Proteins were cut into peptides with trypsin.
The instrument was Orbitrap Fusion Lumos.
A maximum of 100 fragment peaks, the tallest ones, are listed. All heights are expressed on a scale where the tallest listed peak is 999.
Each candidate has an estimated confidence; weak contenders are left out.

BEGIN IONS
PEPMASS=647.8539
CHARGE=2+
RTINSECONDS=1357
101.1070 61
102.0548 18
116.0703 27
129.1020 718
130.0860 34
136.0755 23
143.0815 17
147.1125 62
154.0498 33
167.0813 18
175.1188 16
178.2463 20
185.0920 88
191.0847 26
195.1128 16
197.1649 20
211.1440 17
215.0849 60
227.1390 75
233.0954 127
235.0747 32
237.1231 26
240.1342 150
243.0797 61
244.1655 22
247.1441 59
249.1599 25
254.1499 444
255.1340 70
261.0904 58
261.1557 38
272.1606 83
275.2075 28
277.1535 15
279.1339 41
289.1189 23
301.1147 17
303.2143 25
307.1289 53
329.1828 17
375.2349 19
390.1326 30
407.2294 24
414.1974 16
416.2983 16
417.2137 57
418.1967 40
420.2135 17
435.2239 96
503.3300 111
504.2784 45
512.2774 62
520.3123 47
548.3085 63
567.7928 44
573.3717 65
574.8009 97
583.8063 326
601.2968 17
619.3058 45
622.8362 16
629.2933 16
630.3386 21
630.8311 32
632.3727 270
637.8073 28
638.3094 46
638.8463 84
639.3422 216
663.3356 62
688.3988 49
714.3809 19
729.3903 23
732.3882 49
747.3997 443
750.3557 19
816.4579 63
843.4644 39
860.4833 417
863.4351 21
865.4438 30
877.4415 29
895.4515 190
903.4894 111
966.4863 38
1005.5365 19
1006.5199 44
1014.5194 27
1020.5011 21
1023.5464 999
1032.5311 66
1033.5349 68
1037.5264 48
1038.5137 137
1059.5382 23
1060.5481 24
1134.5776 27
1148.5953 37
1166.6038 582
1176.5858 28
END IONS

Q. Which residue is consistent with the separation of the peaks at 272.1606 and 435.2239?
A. The gap equals 163.0633 and corresponds to tyrosine (Y), which has a residue mass of 163.0633.

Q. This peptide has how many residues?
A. Residues: 10.

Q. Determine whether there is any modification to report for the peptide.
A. Yes - methylation on E2.

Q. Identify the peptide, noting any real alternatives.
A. KE[Methyl]YIDESLRK (very likely, 90%)

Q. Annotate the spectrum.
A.
ion	m/z
a1	101.1070
imm E	102.0548
y1-H2O	129.1020
y1-NH3	130.0860
imm Y	136.0755
y1	147.1125
a2	244.1655
int YI-CO	249.1599
b2-H2O	254.1499
b2-NH3	255.1340
b2	272.1606
int YI	277.1535
int E[Methyl]Y-CO	279.1339
int E[Methyl]Y-H2O	289.1189
y2	303.2143
int E[Methyl]Y	307.1289
a3	407.2294
y3	416.2983
b3-H2O	417.2137
b3-NH3	418.1967
int E[Methyl]YI	420.2135
b3	435.2239
y4	503.3300
y8^2	512.2774
a4	520.3123
b4	548.3085
b9^2	574.8009
y9^2	583.8063
y5	632.3727
parent-H2O^2	638.8463
parent-NH3^2	639.3422
b5	663.3356
y6-H2O	729.3903
y6	747.3997
y7-NH3	843.4644
y7	860.4833
y8-H2O	1005.5365
y8-NH3	1006.5199
y8	1023.5464
b9	1148.5953
y9	1166.6038